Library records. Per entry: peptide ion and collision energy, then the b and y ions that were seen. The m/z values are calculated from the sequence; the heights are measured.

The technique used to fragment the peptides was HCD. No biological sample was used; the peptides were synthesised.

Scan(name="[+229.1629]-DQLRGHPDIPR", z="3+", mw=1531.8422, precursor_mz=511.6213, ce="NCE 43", mz=np.array([175.119, 272.172, 299.171, 345.197, 371.724, 385.256, 400.235, 468.764, 473.256, 474.262, 500.283, 517.291, 574.804, 586.340, 594.833, 597.336, 791.416]), intensity=np.array([76, 29, 3, 25, 7, 84, 8, 23, 21, 4, 11, 8, 100, 8, 11, 44, 13]), ann=["y1", "y2", "y5(2+)", "b1", "b4(2+)", "y3", "b5(2+)", "b6(2+)", "b2", "y8(2+)", "y4", "b7(2+)", "b8(2+)", "b3", "y10(2+)", "y5", "y7"])

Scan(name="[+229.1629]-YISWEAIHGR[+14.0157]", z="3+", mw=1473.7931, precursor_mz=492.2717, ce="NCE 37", mz=np.array([189.135, 192.111, 246.156, 248.653, 284.172, 348.693, 383.215, 393.234, 496.299, 506.318, 567.336, 593.350, 696.379, 779.429, 882.458, 908.472, 969.490, 979.509]), intensity=np.array([30, 48, 41, 10, 5, 1, 89, 52, 40, 57, 62, 100, 30, 41, 4, 35, 3, 15]), ann=["y1", "y3(2+)", "y2", "y4(2+)", "y5(2+)", "y6(2+)", "y3", "b1", "y4", "b2", "y5", "b3", "y6", "b4", "y7", "b5", "y8", "b6"])

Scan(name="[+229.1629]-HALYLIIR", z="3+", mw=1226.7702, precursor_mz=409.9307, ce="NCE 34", mz=np.array([175.119, 184.118, 219.637, 276.179, 288.203, 357.710, 367.229, 401.287, 438.266, 514.371, 551.350, 677.434, 714.414, 790.519, 827.498]), intensity=np.array([26, 12, 15, 8, 20, 3, 63, 55, 100, 57, 50, 46, 12, 4, 2]), ann=["y1", "b1(2+)", "b2(2+)", "b3(2+)", "y2", "b4(2+)", "b1", "y3", "b2", "y4", "b3", "y5", "b4", "y6", "b5"])

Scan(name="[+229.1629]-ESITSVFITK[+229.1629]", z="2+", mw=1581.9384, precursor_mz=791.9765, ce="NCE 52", mz=np.array([359.213, 376.276, 446.245, 477.323, 559.329, 590.407, 660.377, 737.476, 747.409, 846.477]), intensity=np.array([100, 20, 91, 15, 25, 3, 22, 1, 16, 2]), ann=["b1", "y1", "b2", "y2", "b3", "y3", "b4", "y4", "b5", "b6"])

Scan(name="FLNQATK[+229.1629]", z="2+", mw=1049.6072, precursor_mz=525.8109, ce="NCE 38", mz=np.array([261.160, 338.713, 375.203, 376.276, 477.323, 548.361, 676.419, 790.462]), intensity=np.array([29, 3, 12, 53, 100, 98, 26, 27]), ann=["b2", "y4(2+)", "b3", "y1", "y2", "y3", "y4", "y5"])

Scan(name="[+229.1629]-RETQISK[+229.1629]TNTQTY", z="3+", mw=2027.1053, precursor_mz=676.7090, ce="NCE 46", mz=np.array([182.081, 193.639, 258.161, 283.129, 308.684, 372.714, 386.271, 429.256, 515.314, 616.362, 651.401, 701.925, 744.420, 758.946, 809.470, 857.504, 944.536]), intensity=np.array([100, 17, 16, 34, 14, 40, 28, 10, 12, 36, 28, 12, 31, 48, 13, 19, 25]), ann=["y1", "b1(2+)", "b2(2+)", "y2", "b3(2+)", "b4(2+)", "b1", "b5(2+)", "b2", "b3", "b7(2+)", "b8(2+)", "b4", "b9(2+)", "b10(2+)", "b5", "b6"])

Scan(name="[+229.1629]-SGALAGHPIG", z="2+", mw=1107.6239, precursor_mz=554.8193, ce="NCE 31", mz=np.array([189.123, 286.176, 317.202, 374.224, 412.235, 423.235, 445.261, 460.761, 480.257, 517.303, 551.294, 558.345, 629.382, 686.403, 823.462]), intensity=np.array([5, 100, 2, 1, 73, 3, 5, 16, 2, 29, 1, 10, 13, 59, 71]), ann=["y2", "y3", "b1", "b2", "b7(2+)", "y4", "b3", "b8(2+)", "y5", "b9(2+)", "y6", "b4", "b5", "b6", "b7"])

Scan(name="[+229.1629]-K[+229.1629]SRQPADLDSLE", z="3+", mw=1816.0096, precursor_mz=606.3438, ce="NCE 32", mz=np.array([148.060, 261.145, 294.218, 348.177, 415.784, 479.814, 563.858, 587.428, 621.372, 677.914, 735.427, 778.943, 835.486]), intensity=np.array([44, 20, 2, 1, 5, 6, 3, 2, 55, 8, 100, 71, 8]), ann=["y1", "y2", "b1(2+)", "y3", "b3(2+)", "b4(2+)", "b6(2+)", "b1", "b7(2+)", "b8(2+)", "b9(2+)", "b10(2+)", "b11(2+)"])

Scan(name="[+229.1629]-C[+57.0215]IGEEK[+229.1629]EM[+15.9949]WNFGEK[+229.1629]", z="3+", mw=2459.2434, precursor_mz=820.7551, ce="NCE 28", mz=np.array([376.276, 390.201, 562.340, 652.850, 709.408, 823.451, 876.428]), intensity=np.array([100, 100, 50, 50, 50, 50, 50]), ann=["y1", "b1", "y3", "b7(2+)", "y4", "y5", "b10(2+)"])

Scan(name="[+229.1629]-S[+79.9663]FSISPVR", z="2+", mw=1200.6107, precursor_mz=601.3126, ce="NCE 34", mz=np.array([175.119, 274.187, 371.240, 397.169, 458.272, 544.237, 571.356, 631.269, 658.388, 744.353, 805.457, 831.385, 1027.506]), intensity=np.array([100, 5, 30, 35, 48, 3, 19, 5, 27, 7, 40, 8, 9]), ann=["y1", "y2", "y3", "b1", "y4", "b2", "y5", "b3", "y6", "b4", "y7", "b5", "b7"])